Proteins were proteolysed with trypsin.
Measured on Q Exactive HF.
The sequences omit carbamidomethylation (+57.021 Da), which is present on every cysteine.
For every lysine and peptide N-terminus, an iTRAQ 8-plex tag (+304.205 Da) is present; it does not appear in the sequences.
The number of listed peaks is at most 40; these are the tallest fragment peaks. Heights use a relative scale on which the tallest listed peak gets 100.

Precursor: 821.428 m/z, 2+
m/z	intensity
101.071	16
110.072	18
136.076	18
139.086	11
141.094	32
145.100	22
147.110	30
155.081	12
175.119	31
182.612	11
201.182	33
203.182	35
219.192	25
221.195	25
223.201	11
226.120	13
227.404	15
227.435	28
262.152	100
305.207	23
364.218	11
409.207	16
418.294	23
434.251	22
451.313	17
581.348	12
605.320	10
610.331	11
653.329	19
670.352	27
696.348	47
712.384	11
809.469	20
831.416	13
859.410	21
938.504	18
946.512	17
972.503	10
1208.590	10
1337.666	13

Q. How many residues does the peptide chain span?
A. 11 amino acid residues.

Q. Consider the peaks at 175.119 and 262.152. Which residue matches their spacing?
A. The distance between the peaks is 87.033, which fits the residue mass of serine (S), 87.032.

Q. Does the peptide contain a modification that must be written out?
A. None.

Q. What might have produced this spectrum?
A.
1) EFDYLPPVDSR	0.90

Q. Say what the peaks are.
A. 175.119 y1+, 262.152 y2+, 670.352 y6+, 946.512 y8+, 1208.590 y10+, 434.251 b1+, 696.348 b3+, 859.410 b4+, 972.503 b5+, 653.329 y6-NH3+, 831.416 a4+, 409.207 PPVD internal, 136.076 Y immonium

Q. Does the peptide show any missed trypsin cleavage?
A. Missed sites: 0.

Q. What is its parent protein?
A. Ubiquitin carboxyl-terminal hydrolase 24 (USP24, A0A452FHX9), residues 1671 to 1681; the same sequence is also encoded elsewhere (other genes: 1).

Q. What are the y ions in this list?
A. y1, y2, y6, y8 and y10.